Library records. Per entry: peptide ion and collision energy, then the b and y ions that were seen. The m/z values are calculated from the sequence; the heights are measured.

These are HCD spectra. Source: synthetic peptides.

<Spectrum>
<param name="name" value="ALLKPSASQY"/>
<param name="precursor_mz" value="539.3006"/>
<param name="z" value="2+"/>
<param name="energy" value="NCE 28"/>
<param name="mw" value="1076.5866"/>
<mz_values>182.081 185.128 298.213 310.140 341.218 384.734 397.172 426.307 447.240 448.764 503.782 610.392 652.294 681.429 768.461 780.389 893.473 896.520 1006.557</mz_values>
<intensity_values>100 93 23 18 6 10 6 7 2 5 2 11 53 66 65 35 76 75 2</intensity_values>
<ann>"y1" "b2" "b3" "y2" "b7^2" "b8^2" "y3" "b4" "y8^2" "b9^2" "y9^2" "b6" "y6" "b7" "b8" "y7" "y8" "b9" "y9"</ann>
</Spectrum>

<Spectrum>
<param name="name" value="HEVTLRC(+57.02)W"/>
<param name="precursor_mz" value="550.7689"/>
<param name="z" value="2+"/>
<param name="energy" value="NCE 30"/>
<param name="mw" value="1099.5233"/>
<mz_values>205.097 267.109 365.128 366.177 368.709 448.724 467.225 521.229 634.313 735.361 834.429 963.472</mz_values>
<intensity_values>21 80 7 12 4 8 3 7 9 36 100 61</intensity_values>
<ann>"y1" "b2" "y2" "b3" "b6^2" "b7^2" "b4" "y3" "y4" "y5" "y6" "y7"</ann>
</Spectrum>

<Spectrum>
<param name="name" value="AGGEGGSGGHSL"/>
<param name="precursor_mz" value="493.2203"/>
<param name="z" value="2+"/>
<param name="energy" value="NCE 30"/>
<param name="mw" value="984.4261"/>
<mz_values>129.066 132.102 186.087 219.134 279.138 315.130 356.193 400.680 413.214 429.191 457.702 470.236 557.268 614.289 671.311 767.307 800.353 857.375 914.396</mz_values>
<intensity_values>15 2 24 5 2 14 7 4 4 4 4 20 17 26 100 3 6 14 9</intensity_values>
<ann>"b2" "y1" "b3" "y2" "y6^2" "b4" "y3" "y9^2" "y4" "y10^2" "y11^2" "y5" "y6" "y7" "y8" "b10" "y9" "y10" "y11"</ann>
</Spectrum>

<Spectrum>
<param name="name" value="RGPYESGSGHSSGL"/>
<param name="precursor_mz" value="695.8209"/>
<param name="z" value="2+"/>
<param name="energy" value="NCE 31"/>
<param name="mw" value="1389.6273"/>
<mz_values>189.123 214.130 276.155 363.187 474.246 500.246 514.731 557.268 558.247 601.763 603.289 630.274 644.300 690.321 701.321 747.342 788.353 834.374 891.396 917.396 1028.454 1115.486</mz_values>
<intensity_values>9 2 4 8 4 12 93 7 100 37 15 47 3 4 3 4 6 11 55 3 28 2</intensity_values>
<ann>"y2" "b2" "y3" "y4" "b4" "y5" "b10^2" "y6" "b11^2" "b12^2" "b5" "b13^2" "y7" "b6" "y8" "b7" "y9" "b8" "b9" "y10" "b10" "b11"</ann>
</Spectrum>

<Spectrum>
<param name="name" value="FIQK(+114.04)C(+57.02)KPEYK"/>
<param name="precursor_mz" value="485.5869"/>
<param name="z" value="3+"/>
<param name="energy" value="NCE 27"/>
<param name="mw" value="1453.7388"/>
<mz_values>147.113 261.160 310.176 412.702 460.245 533.771 536.271 573.292 597.800 654.342 664.366 824.397 1066.535</mz_values>
<intensity_values>15 19 36 3 7 28 34 6 100 50 6 10 3</intensity_values>
<ann>"y1" "b2" "y2" "y6^2" "b6^2" "y7^2" "y4" "b8^2" "y8^2" "y9^2" "y5" "y6" "y7"</ann>
</Spectrum>

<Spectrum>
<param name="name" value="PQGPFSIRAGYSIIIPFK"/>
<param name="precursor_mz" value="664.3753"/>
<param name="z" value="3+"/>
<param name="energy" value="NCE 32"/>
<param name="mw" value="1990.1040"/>
<mz_values>147.113 226.119 283.140 294.181 391.234 504.318 587.804 617.402 631.320 687.862 727.377 732.932 744.404 800.946 806.466 854.993 883.504 947.533 1374.716 1487.801</mz_values>
<intensity_values>20 45 12 16 100 10 2 3 17 19 2 4 19 4 2 13 55 14 3 2</intensity_values>
<ann>"y1" "b2" "b3" "y2" "y3" "y4" "b11^2" "y5" "b12^2" "b13^2" "b7" "y13^2" "b14^2" "b15^2" "y14^2" "y15^2" "y16^2" "y17^2" "b13" "b14"</ann>
</Spectrum>

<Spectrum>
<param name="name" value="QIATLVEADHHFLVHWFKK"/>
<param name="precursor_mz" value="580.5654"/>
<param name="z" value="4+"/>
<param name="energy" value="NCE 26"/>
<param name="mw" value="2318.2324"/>
<mz_values>147.113 242.150 275.208 373.211 422.276 460.256 498.598 522.277 565.291 598.314 608.355 621.351 636.009 669.691 689.880 693.371 725.050 745.414 747.394 782.912 844.483 847.434 896.968 953.510</mz_values>
<intensity_values>24 19 13 9 4 21 3 15 40 100 21 10 90 43 24 82 6 16 15 27 6 75 52 13</intensity_values>
<ann>"y1" "b2" "y2" "y5^2" "y3" "y10^3" "y11^3" "y12^3" "y13^3" "y14^3" "y4" "y9^2" "y15^3" "y16^3" "y10^2" "y17^3" "b18^3" "y5" "y11^2" "y12^2" "y6" "y13^2" "y14^2" "y15^2"</ann>
</Spectrum>

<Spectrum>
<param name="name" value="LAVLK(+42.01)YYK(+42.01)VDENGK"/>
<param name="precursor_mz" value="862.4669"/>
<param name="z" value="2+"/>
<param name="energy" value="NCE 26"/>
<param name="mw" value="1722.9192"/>
<mz_values>147.113 185.128 204.134 284.197 318.177 397.281 447.220 562.247 567.386 661.315 664.330 720.872 730.450 770.406 831.421 893.513 994.484 1063.619 1157.547 1162.687 1327.653 1440.737 1539.805</mz_values>
<intensity_values>1 24 7 64 9 13 6 31 19 21 19 18 11 7 29 5 54 6 100 3 45 25 2</intensity_values>
<ann>"y1" "b2" "y2" "b3" "y3" "b4" "y4" "y5" "b5" "y6" "y10^2" "y11^2" "b6" "y12^2" "y7" "b7" "y8" "b8" "y9" "b9" "y10" "y11" "y12"</ann>
</Spectrum>

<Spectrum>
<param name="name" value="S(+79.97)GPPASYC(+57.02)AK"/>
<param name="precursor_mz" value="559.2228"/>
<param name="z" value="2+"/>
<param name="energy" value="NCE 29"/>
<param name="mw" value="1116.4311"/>
<mz_values>147.113 218.150 322.080 378.181 398.687 447.213 541.244 628.276 699.313 796.366 893.419 950.440</mz_values>
<intensity_values>6 2 3 4 4 25 3 8 5 100 2 1</intensity_values>
<ann>"y1" "y2" "b3" "y3" "y7^2" "y8^2" "y4" "y5" "y6" "y7" "y8" "y9"</ann>
</Spectrum>